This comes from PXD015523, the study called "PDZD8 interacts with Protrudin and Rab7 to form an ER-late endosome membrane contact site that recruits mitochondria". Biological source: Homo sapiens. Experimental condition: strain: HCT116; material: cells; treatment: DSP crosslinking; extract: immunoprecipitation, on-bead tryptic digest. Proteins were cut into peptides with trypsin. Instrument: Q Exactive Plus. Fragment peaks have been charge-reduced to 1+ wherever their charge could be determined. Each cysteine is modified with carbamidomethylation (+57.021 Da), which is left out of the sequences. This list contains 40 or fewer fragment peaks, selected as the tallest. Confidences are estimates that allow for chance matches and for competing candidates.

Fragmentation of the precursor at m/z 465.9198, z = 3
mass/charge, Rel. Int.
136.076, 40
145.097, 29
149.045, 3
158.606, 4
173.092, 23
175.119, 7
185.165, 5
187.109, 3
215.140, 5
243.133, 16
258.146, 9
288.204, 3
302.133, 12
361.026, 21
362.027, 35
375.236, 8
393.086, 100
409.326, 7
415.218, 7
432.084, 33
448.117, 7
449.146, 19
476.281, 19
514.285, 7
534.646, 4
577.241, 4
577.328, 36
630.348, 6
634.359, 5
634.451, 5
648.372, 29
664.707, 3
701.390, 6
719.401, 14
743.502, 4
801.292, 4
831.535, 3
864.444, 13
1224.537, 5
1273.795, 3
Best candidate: TAEIVYAATTSLR
Confidence in the match: almost certain, 99%
Modified residues: none | Intensity explained: 46% | Backbone bonds with an ion: 11 of 12 | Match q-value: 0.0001 | Residues the ladder does not order: T1-A2
Peak labels: 136.076 (imm(Y)); 145.097 (a2); 173.092 (b2); 175.119 (y1); 215.140 (int. EI-CO); 243.133 (int. EI); 288.204 (y2); 302.133 (b3); 375.236 (y3); 415.218 (b4); 476.281 (y4); 514.285 (b5); 577.328 (y5); 648.372 (y6); 701.390 (y7-H2O); 719.401 (y7)